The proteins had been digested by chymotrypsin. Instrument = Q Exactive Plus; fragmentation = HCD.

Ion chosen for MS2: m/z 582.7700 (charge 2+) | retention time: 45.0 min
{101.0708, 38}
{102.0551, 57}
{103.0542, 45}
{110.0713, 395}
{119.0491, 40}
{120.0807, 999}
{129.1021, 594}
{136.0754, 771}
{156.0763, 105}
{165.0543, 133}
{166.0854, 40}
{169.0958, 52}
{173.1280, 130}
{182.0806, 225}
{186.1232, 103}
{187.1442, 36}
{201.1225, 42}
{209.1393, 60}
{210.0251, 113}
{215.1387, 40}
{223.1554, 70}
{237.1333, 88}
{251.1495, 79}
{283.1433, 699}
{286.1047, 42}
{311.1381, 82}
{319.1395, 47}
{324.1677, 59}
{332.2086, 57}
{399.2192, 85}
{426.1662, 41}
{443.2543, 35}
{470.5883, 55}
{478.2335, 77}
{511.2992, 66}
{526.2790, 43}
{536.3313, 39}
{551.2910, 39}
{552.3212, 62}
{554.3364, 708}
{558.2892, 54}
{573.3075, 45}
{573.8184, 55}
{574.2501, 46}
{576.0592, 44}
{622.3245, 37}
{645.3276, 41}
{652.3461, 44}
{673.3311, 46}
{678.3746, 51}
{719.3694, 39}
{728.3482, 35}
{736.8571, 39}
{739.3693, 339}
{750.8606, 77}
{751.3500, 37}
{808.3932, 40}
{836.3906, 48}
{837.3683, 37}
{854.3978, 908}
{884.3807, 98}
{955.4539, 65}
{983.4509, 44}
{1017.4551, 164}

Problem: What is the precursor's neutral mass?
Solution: That works out to 1163.525 Da: (m/z − 1.00728) × 2.

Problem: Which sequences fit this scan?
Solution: FYDSTRNVY
Probability: 0.99

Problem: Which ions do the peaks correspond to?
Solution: 120.0807 F immonium | 854.3978 y7 | 136.0754 Y immonium | 283.1433 a2 | 739.3693 y6 | 182.0806 y1 | 1017.4551 y8 | 884.3807 b7 | 311.1381 b2 | 955.4539 a8 | 836.3906 y7-H2O | 574.2501 precursor-NH3 2+ | 652.3461 y5 | 983.4509 b8 | 426.1662 b3 | 551.2910 y4 | 837.3683 y7-NH3

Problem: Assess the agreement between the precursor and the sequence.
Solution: Compared with the calculated m/z (582.7696), the error amounts to +0.6 ppm.

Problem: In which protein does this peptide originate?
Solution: Homer protein homolog 1 (HOMER1, Q86YM7), residues 37 to 45.